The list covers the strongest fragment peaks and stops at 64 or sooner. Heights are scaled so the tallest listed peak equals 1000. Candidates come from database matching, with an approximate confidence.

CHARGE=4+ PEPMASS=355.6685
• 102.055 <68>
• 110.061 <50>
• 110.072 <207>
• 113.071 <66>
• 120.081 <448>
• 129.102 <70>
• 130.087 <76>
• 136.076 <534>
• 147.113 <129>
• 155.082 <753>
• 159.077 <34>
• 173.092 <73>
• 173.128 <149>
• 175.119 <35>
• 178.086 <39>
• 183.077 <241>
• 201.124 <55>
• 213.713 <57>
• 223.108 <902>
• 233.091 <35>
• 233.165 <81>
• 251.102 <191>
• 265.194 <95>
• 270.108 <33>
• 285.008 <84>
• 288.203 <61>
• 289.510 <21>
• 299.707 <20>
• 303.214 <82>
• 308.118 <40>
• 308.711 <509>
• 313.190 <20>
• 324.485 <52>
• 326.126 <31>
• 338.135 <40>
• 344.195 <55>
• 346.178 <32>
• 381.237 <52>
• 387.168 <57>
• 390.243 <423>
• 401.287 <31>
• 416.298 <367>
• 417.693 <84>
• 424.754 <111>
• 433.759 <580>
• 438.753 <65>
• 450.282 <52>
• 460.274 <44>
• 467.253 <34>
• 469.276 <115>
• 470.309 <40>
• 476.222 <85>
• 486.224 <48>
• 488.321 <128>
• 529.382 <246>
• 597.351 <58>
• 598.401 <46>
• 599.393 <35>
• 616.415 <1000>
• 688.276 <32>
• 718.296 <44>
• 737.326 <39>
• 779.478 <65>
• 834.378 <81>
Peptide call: FLGMHPCERSDK (good, 90%)
PTMs: none; Calculated mass: 1418.6435 Da; Error: +1.0 ppm; Bond coverage: 5 of 11; Taxon: Mus musculus; Measured neutral mass: 1418.645 Da
Ions assigned: {"102.055": "imm. E", "110.072": "imm. H", "120.081": "imm. F", "129.102": "y1-H2O", "130.087": "y1-NH3", "147.113": "y1", "233.165": "a2", "324.485": "y8^3", "387.168": "y10^3", "417.693": "y7^2", "486.224": "y8^2", "737.326": "y6", "834.378": "y7"}
Apparently also in the isolation window: EASYSLIRK, charge 3, m/z 356.20; its peaks: y2 303.214, y3 416.298, y4 529.382, y5 616.415, y6 779.478

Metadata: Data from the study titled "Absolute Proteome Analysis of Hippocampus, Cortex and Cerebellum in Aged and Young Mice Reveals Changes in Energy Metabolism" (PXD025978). The sample was taken from Mus musculus. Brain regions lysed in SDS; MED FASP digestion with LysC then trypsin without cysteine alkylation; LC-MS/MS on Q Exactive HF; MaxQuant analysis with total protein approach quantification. Recorded for this sample: strain: C57BL/10J; extract: SDS lysate, MED FASP LysC and trypsin digest. Protease: trypsin. Spectra from Q Exactive HF, fragmentation method HCD.